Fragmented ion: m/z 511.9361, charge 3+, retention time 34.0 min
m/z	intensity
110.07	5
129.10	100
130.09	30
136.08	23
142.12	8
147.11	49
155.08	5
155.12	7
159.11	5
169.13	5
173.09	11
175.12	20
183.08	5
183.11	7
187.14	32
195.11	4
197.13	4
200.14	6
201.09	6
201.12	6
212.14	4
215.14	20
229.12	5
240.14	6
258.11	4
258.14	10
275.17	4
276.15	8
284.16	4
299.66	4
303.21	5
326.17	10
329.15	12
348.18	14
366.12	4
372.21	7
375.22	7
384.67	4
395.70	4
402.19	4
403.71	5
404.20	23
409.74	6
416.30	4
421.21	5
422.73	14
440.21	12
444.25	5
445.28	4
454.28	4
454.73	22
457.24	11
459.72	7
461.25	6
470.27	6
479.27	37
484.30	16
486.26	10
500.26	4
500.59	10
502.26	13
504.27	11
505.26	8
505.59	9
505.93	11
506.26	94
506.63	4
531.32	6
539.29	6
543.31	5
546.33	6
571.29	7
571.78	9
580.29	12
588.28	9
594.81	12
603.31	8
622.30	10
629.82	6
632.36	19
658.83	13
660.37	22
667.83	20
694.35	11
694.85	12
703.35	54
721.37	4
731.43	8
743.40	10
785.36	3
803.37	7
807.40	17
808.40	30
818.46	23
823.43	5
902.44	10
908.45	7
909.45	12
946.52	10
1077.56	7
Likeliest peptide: KAEQMQSVKEVEK - very strong, 99%
Mods: none
Precursor error: -0.2 ppm
Share of listed intensity explained: 55%
Backbone bonds with an ion: 12 of 12
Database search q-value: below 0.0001
Order not fixed by the main ion series: none
Peak labels:
  129.10 y1-H2O+
  130.09 y1-NH3+
  147.11 y1+
  183.11 b2-NH3+
  200.14 b2+
  201.12 internal-EV-CO
  229.12 internal-EV
  258.11 internal-EQ
  258.14 y2-H2O+
  276.15 y2+
  329.15 internal-AEQ
  375.22 y3+
  402.19 b7++
  409.74 y7++
  440.21 b4-NH3+
  444.25 internal-SVKE
  457.24 b4+
  486.26 y4-H2O+
  504.27 y4+
  505.93 prec-H2O+++
  506.26 prec-NH3+++
  539.29 y9++
  571.29 b10-H2O++
  571.78 b10-NH3++
  580.29 b10++
  588.28 b5+
  594.81 y10-NH3++
  603.31 y10++
  629.82 b11++
  632.36 y5+
  658.83 y11-H2O++
  667.83 y11++
  694.35 b12++
  694.85 y12-NH3++
  703.35 y12++
  731.43 y6+
  785.36 b7-H2O+
  803.37 b7+
  818.46 y7+
  902.44 b8+
  946.52 y8+
  1077.56 y9+
Probably co-isolated: EAYNTAVQK (2+, m/z 512.26): b2+ 201.09, y2+ 275.17, y4+ 445.28, y5+ 546.33, y6+ 660.37, y7+ 823.43

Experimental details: The sample was obtained from Drosophila melanogaster. Conditions of this sample: strain: S2R+; material: cells; genotype: control knockdown (lacZ dsRNA). Protease for the digest: trypsin. Fragmentation: HCD; instrument: Q Exactive Plus.